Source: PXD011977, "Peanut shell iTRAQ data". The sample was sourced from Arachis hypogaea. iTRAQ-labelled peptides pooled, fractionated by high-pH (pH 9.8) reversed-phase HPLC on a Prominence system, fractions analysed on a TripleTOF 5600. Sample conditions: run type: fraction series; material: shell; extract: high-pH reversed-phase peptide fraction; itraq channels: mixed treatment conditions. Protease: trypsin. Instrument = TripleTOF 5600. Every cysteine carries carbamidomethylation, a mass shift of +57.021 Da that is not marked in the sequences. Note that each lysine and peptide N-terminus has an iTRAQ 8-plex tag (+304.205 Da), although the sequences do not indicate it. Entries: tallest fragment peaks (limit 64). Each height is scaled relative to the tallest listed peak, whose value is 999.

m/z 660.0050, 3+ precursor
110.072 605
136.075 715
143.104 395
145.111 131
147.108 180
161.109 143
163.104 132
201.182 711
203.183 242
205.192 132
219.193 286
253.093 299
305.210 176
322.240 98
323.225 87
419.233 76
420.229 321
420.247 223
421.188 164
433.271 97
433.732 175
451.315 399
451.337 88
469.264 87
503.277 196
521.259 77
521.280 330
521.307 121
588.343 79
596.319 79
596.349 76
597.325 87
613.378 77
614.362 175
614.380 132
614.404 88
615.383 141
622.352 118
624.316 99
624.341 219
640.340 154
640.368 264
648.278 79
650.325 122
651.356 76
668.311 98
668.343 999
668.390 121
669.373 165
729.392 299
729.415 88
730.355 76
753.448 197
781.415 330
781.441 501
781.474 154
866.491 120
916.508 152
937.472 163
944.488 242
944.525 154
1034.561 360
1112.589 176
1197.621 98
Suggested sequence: DTFIYPAHDYK - 99%
PTMs: only the fixed ones
Monoisotopic mass: 1977.0457 Da
Cleavages seen: 10 of 10
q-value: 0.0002
Measured neutral mass: 1976.993 Da
Order not shown by the fragments: none
Annotated peaks:
110.072 605 Imm-H
136.075 715 Imm-Y
143.104 395 n/a
145.111 131 n/a
147.108 180 n/a
161.109 143 n/a
163.104 132 n/a
201.182 711 n/a
203.183 242 n/a
205.192 132 n/a
219.193 286 n/a
253.093 299 internal-HD
305.210 176 cleaved tag
322.240 98 n/a
323.225 87 n/a
419.233 76 n/a
420.229 321 n/a
420.247 223 b1
421.188 164 internal-PAHD
433.271 97 n/a
433.732 175 y4++
451.315 399 y1
451.337 88 n/a
469.264 87 y5++
503.277 196 b2-H2O
521.259 77 n/a
521.280 330 b2
521.307 121 n/a
588.343 79 n/a
596.319 79 n/a
596.349 76 n/a
597.325 87 n/a
613.378 77 n/a
614.362 175 n/a
614.380 132 y2
614.404 88 n/a
615.383 141 n/a
622.352 118 n/a
624.316 99 n/a
624.341 219 n/a
640.340 154 n/a
640.368 264 a3
648.278 79 n/a
650.325 122 b3-H2O
651.356 76 n/a
668.311 98 n/a
668.343 999 b3
668.390 121 n/a
669.373 165 n/a
729.392 299 y9++
729.415 88 y3
730.355 76 n/a
753.448 197 a4
781.415 330 n/a
781.441 501 b4
781.474 154 n/a
866.491 120 y4
916.508 152 a5
937.472 163 y5
944.488 242 b5
944.525 154 n/a
1034.561 360 y6
1112.589 176 b7
1197.621 98 y7